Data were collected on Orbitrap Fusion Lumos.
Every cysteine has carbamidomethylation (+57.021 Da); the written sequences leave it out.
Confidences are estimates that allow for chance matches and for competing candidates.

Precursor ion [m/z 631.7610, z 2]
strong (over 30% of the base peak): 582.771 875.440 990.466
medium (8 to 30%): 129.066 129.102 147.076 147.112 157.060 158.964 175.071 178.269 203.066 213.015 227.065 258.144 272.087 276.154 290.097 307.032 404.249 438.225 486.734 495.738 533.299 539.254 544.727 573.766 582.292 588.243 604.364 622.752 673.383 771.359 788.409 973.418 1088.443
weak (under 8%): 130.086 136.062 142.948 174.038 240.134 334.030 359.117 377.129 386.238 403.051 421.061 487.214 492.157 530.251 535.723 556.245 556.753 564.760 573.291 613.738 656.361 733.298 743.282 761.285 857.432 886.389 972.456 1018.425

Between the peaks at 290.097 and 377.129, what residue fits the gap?
The step is 87.032; serine (S) has residue mass 87.032 and matches it.

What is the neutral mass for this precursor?
1261.507 Da, which is the difference m/z − 1.00728 multiplied by 2.

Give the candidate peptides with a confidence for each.
SSDSDS[Phospho]SIKEK (fairly high, 90%); else SSDSDSS[Phospho]IKEK (very low, 5%)
Same sequence; the site is what is uncertain.

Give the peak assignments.
147.11 y1 | 276.15 y2 | 404.25 y3 | 604.36 y5 | 771.36 y6 | 886.39 y7 | 973.42 y8 | 487.21 y8^2 | 1088.44 y9 | 544.73 y9^2 | 588.24 y10^2 | 175.07 b2 | 290.10 b3 | 377.13 b4 | 492.16 b5 | 129.10 y1-18 | 130.09 y1-17 | 258.14 y2-18 | 386.24 y3-18 | 673.38 y6-98 | 788.41 y7-98 | 875.44 y8-98 | 438.23 y8-98^2 | 990.47 y9-98 | 495.74 y9-98^2 | 535.72 y9-18^2 | 539.25 y10-98^2 | 157.06 b2-18 | 272.09 b3-18 | 359.12 b4-18 | 761.29 b8-98 | 1018.43 b10-98 | 147.08 a2 | 582.77 parent-98^2 | 622.75 parent-18^2 | 203.07 int. SD

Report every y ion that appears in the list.
y1, y2, y3, y5, y6, y7, y8, y9 and y10.

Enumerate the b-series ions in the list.
b2, b3, b4 and b5.